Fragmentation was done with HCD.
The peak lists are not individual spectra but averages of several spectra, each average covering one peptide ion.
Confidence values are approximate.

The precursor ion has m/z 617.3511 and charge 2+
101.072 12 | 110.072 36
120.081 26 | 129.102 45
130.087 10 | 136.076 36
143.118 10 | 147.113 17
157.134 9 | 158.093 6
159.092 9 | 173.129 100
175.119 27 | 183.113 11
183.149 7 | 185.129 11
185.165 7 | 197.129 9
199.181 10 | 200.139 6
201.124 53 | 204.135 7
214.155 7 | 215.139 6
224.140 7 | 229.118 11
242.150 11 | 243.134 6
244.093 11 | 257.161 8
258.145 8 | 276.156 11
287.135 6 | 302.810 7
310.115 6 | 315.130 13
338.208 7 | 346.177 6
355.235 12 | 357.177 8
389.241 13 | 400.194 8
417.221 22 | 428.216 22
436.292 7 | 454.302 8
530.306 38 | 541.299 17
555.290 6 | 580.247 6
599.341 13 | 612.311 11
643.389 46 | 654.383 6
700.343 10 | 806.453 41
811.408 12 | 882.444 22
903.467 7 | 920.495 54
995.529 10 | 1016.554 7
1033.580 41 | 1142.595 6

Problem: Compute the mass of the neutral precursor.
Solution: 1232.688 Da, i.e. (m/z − 1.00728) × 2.

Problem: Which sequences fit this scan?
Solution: SILNYLINQR - secure, 99%

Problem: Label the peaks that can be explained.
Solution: {"immonium Q": 101.07, "immonium Y": 136.08, "y1-NH3": 158.09, "a2": 173.13, "y1": 175.12, "b2-H2O": 183.11, "b2": 201.12, "y3-NH3": 400.19, "y3": 417.22, "y4": 530.31, "y5": 643.39, "y6": 806.45, "y7-NH3": 903.47, "y7": 920.50, "y8-NH3": 1016.55, "y8": 1033.58}

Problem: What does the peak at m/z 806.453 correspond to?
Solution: The ion observed at m/z 806.453 is y6. It represents the last 6 residues (YLINQR), charge 1+.

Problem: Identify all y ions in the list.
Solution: y1, y3, y4, y5, y6, y7 and y8.